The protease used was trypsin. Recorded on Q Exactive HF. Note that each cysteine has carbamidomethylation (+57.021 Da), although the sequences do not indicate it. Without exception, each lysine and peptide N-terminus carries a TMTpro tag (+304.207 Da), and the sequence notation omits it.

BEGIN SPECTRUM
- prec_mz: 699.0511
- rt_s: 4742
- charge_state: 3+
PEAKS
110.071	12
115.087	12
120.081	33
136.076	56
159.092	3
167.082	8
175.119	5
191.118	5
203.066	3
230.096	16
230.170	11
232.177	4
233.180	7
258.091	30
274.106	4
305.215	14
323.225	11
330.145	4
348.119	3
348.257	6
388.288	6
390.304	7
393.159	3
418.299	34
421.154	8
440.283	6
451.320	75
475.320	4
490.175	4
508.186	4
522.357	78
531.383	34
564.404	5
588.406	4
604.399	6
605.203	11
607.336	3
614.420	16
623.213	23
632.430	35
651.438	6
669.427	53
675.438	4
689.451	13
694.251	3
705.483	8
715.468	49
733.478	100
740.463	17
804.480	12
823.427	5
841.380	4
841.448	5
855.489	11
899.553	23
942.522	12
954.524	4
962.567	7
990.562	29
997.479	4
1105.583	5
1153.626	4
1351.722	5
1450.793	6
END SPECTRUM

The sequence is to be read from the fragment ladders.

Taking the precursor at m/z 699.0511 with its charge of 3+, we get a neutral mass of 2094.131 Da.

y ions in order from the C-terminus, measured from water plus a proton (19.018):
y1 451.320: +432.302 = K(+304.21)
y2 522.357: +71.037 = A
y3 669.427: +147.070 = F
y4 740.463: +71.036 = A
y5 855.489: +115.026 = D
y6 942.522: +87.033 = S
y7 1105.583: +163.061 = Y
From: last y ion; to: whole peptide (MH+); difference: 989.56 = an open gap

For the b series, read from the N-terminus and start from a proton (1.007):
b1 418.299: +417.292 = L/I with the terminal +304.21
b2 531.383: +113.084 = L/I
b3 632.430: +101.047 = T
b4 733.478: +101.048 = T
b6 990.562: +257.084 = perhaps C(+57.02) + P, or E + Q (order unknown)
b7 1153.626: +163.064 = Y

Reading, N- to C-terminus: LLTT[257.084]YSDAFAK (unresolved stretches are given as masses). L = Leu or Ile.

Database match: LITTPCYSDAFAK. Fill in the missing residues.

PC(cam) weighs 257.083, for the gap of 257.084.
The whole peptide comes to 2094.132 Da, against 2094.131 measured.

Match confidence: near certain, 99%
Assignments: 451.32 -> y1, 522.36 -> y2, 669.43 -> y3, 740.46 -> y4, 855.49 -> y5, 942.52 -> y6, 1105.58 -> y7, 418.30 -> b1, 531.38 -> b2, 632.43 -> b3, 733.48 -> b4, 990.56 -> b6, 1153.63 -> b7, 614.42 -> b3-H2O, 715.47 -> b4-H2O, 390.30 -> a1, 705.48 -> a4, 962.57 -> a6, 203.07 -> SD internal, 230.10 -> PC-CO internal, 258.09 -> PC internal, 274.11 -> SDA internal, 421.15 -> PCY internal, 508.19 -> PCYS internal, 623.21 -> PCYSD internal, 694.25 -> PCYSDA internal, 120.08 -> immonium F, 136.08 -> immonium Y, 305.22 -> tag ion